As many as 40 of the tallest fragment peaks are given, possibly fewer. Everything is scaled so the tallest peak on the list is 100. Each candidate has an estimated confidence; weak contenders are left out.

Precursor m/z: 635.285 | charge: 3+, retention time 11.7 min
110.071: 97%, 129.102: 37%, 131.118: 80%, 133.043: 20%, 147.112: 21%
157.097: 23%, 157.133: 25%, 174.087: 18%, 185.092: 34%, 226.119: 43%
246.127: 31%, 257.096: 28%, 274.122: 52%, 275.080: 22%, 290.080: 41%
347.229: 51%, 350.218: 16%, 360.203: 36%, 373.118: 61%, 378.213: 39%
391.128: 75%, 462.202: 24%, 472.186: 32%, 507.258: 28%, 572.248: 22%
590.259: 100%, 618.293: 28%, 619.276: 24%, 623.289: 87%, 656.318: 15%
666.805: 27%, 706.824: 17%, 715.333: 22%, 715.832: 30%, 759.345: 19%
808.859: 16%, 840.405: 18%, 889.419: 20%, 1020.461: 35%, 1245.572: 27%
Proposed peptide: LC(+57.02)NSPSPQMNGKPC(+57.02)EGK - 99%
Molecular formula: C76H126N24O27S3
Calculated monoisotopic mass: 1902.8386 Da
Share of listed intensity explained: 39%
Bonds covered: 8 of 16
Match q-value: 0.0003
Precursor neutral mass: 1902.833 Da
Fragment matches:
110.071: 97% = unassigned, 129.102: 37% = y1-H2O, 131.118: 80% = unassigned, 133.043: 20% = C(cam) immonium, 147.112: 21% = y1
157.097: 23% = unassigned, 157.133: 25% = unassigned, 174.087: 18% = unassigned, 185.092: 34% = unassigned, 226.119: 43% = unassigned
246.127: 31% = a2, 257.096: 28% = unassigned, 274.122: 52% = b2, 275.080: 22% = unassigned, 290.080: 41% = unassigned
347.229: 51% = unassigned, 350.218: 16% = unassigned, 360.203: 36% = unassigned, 373.118: 61% = unassigned, 378.213: 39% = unassigned
391.128: 75% = unassigned, 462.202: 24% = unassigned, 472.186: 32% = unassigned, 507.258: 28% = unassigned, 572.248: 22% = b5
590.259: 100% = y5, 618.293: 28% = unassigned, 619.276: 24% = unassigned, 623.289: 87% = y11(2+), 656.318: 15% = int(PQMNGK)
666.805: 27% = y12(2+), 706.824: 17% = y13-NH3(2+), 715.333: 22% = y13(2+), 715.832: 30% = y13(2+) iso1, 759.345: 19% = unassigned
808.859: 16% = unassigned, 840.405: 18% = unassigned, 889.419: 20% = y8, 1020.461: 35% = y9, 1245.572: 27% = y11

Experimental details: The peptides result from digestion with trypsin. The mass spectrometer used for acquisition was Q Exactive.